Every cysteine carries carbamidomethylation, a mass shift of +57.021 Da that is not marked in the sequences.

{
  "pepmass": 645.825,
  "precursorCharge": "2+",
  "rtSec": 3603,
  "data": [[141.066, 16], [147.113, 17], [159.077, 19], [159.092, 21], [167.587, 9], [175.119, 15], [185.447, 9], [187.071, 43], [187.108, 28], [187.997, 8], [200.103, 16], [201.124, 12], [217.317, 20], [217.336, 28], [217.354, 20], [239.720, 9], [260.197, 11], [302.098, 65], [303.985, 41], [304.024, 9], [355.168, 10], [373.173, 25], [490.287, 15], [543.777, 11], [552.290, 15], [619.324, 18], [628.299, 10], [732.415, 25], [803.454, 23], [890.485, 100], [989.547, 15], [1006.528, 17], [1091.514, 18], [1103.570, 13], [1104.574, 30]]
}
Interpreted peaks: {"y1 +K": 147.113, "y2 +L": 260.197, "y4 +TE": 490.287, "y5 +E": 619.324, "y6 +L": 732.415, "y7 +A": 803.454, "y8 +S": 890.485, "y9 +V": 989.547, "y10 +D": 1104.574, "b2 +GE": 187.071, "b3 +D": 302.098, "a2": 159.077, "int VS": 187.108, "int DVSA": 373.173}
Potential peptides:
  GEDVSALETELK (confidence 0.99)
Calculated monoisotopic mass: 1289.6351 Da
Matched intensity: 57%
Bonds covered: 9 of 11
Protein match: Glutathione S-transferase omega (gsto1, Q6DHK5)
Protein positions: 136-147
Protein's organism: Danio rerio
Precursor neutral mass: 1289.635 Da

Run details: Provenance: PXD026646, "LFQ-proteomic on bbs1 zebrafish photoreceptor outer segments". The material is from Danio rerio. Sample details: material: photoreceptor outer segments (retina); genotype: bbs1 knockout; time: adult, 5 months; extract: sucrose gradient enriched outer segments. Digested with trypsin. Spectra were recorded on Q Exactive HF using HCD fragmentation.